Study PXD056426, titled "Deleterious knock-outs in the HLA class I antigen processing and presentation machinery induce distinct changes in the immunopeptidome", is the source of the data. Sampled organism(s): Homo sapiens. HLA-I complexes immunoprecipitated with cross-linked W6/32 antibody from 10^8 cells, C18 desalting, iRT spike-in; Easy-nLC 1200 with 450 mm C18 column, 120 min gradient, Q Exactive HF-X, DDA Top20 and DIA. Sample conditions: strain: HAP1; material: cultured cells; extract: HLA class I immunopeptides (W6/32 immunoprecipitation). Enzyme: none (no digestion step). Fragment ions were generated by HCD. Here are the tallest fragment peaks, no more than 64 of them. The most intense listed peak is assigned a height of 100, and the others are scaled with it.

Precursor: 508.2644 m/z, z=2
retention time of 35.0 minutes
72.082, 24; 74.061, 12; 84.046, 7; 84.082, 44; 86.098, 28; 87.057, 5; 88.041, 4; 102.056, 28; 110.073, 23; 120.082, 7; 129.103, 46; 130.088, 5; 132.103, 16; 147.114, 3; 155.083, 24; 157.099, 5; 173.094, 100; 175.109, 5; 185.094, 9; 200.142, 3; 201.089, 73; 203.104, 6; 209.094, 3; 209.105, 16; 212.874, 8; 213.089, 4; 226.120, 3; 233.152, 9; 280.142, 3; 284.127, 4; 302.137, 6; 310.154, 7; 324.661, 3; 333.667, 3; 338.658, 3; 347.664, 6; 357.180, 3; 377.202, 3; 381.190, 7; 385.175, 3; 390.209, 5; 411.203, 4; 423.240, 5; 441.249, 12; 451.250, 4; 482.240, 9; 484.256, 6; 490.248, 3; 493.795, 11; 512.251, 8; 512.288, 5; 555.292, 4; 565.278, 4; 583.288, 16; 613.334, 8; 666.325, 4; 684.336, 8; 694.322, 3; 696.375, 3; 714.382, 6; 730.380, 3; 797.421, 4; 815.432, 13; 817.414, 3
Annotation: imm. T (74.061), imm. E-H2O (84.046), imm. L/I (86.098), imm. E (102.056), imm. H (110.073), y1 (132.103), a2 (173.094), internal TT-CO (175.109), internal TT-H2O (185.094), b2 (201.089), internal TT (203.104), internal AH (209.105), y2 (233.152), internal AHA (280.142), b3-H2O (284.127), b3 (302.137), internal TAH (310.154), b7-H2O++ (347.664), internal TAHA (381.190), b4-H2O (385.175), internal TTAH (411.203), y4-H2O (423.240), y4 (441.249), y5 (512.288), y6 (613.334), b7-H2O (694.322), y7-H2O (696.375), y7 (714.382), y8-H2O (797.421), y8 (815.432)
Rank 1: AETTTAHATL
Confidence: confident
Runners-up: nothing close
Mods: none; Share of listed intensity explained: 60%; Bonds covered: 7 of 9; From protein: Dihydropyrimidinase-related protein 5 (DPYSL5, Q9BPU6); Protein's organism: Homo sapiens